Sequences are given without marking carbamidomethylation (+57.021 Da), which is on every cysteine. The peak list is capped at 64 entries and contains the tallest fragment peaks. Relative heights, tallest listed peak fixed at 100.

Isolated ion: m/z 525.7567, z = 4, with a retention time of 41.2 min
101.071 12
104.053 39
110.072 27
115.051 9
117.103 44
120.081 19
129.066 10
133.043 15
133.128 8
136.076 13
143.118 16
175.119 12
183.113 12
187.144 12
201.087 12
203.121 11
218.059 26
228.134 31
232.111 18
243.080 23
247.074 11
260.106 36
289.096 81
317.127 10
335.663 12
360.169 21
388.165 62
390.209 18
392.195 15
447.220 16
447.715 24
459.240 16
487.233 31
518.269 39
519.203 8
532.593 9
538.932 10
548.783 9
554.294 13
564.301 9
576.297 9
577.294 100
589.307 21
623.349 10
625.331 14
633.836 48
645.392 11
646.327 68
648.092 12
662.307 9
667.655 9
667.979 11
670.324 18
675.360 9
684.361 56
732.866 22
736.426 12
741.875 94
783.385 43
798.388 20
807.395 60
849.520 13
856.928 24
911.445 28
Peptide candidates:
1) VCGAVMDTLKQHGAGAGGTRN (confident, 98%)
PTMs: only the fixed ones | Chemical formula: C84H142N30O29S2 | Calculated monoisotopic mass: 2099.0000 Da | Precursor mass error: -1.1 ppm | Matched intensity: 60% | Bond coverage: 10 of 20 | Protein: 5-aminolevulinate synthase, non-specific, mitochondrial (ALAS1, P13196) | Organism: Homo sapiens | Precursor neutral mass: 2098.998 Da
Fragment annotation:
* 390.21 = y3
* 577.29 = y12(2+)
* 633.84 = y13(2+)
* 684.36 = y14(2+)
* 741.88 = y15(2+)
* 807.40 = y16(2+)
* 856.93 = y17(2+)
* 667.66 = y20(3+)
* 260.11 = b2
* 317.13 = b3
* 388.17 = b4
* 487.23 = b5
* 115.05 = y1-H2O
* 675.36 = y14-H2O(2+)
* 732.87 = y15-H2O(2+)
* 798.39 = y16-H2O(2+)
* 662.31 = b12-NH3(2+)
* 232.11 = a2
* 360.17 = a4
* 459.24 = a5
* 129.07 = int(GA)
* 218.06 = int(CG)
* 228.13 = int(GAV)
* 247.07 = int(MD)
* 289.10 = int(CGA)
* 101.07 = imm(Q)
* 104.05 = imm(M)
* 110.07 = imm(H)
* 133.04 = imm(C(cam))

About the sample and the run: The sample material stems from Homo sapiens. Conditions of this sample: strain: Jurkat; extract: K-GG peptide immunoprecipitation; method: SILAC triple labelling (light/medium/heavy), basic reversed-phase fractionation; fraction: basic reversed-phase fraction 7. Fragmentation = HCD.